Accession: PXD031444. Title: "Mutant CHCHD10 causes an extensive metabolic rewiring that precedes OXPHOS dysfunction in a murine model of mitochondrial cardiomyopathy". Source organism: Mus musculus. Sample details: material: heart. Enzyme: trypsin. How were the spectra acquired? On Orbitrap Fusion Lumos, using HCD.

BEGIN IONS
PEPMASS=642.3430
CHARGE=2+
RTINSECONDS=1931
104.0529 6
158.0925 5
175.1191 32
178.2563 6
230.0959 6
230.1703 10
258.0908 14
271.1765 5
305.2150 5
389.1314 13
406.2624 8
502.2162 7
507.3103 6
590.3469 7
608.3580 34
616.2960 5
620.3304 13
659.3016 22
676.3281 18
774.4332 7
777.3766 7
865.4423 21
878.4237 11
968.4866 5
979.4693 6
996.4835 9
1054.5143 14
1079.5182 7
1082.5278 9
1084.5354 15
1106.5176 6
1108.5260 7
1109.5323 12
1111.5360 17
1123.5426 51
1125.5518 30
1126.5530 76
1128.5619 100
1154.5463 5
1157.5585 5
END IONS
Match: [TMTpro]-TTTPC[Carbamidomethyl]MLR
Match probability: 0.99
Could also be: -
Modifications: a TMTpro tag on the N-terminus and carbamidomethylation on C5; Precursor mass error: +1.3 ppm; Cleavages seen: 6 of 7; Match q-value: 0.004; Protein: NADH dehydrogenase [ubiquinone] flavoprotein 2, mitochondrial (Ndufv2, Q9D6J6); Residues the ladder does not order: P4-C5
Peaks accounted for:
b3 608.3580
y1 175.1191
y5-NH3 659.3016
b5 865.4423
y5 676.3281
int PC[Carbamidomethyl]M 389.1314
y7 878.4237
b6 996.4835
b1 406.2624
b3-H2O 590.3469
int PC[Carbamidomethyl]ML 502.2162
y6 777.3766
b2 507.3103
imm. M 104.0529
y2-NH3 271.1765
y1-NH3 158.0925
a6 968.4866
cleaved tag 305.2150